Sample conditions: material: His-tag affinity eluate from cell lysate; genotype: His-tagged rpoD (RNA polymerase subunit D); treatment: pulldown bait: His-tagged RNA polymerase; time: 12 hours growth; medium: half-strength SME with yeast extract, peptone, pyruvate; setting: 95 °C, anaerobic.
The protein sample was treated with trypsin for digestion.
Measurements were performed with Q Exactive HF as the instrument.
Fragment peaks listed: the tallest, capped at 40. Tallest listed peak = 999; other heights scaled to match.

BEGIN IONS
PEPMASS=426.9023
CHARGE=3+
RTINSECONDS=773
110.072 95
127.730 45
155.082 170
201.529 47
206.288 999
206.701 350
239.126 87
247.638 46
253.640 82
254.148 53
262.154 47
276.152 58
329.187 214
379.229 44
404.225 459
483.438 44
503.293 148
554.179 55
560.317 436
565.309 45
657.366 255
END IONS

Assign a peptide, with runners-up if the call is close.
KVEHGAPGVGATR (confident)

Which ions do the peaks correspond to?
immonium H (110.072), internal PG (155.082), b4-17^2 (239.126), b4^2 (247.638), internal PGV (254.148), b5^2 (276.152), y7^2 (329.187), y4 (404.225), y5 (503.293), y6 (560.317), y7 (657.366)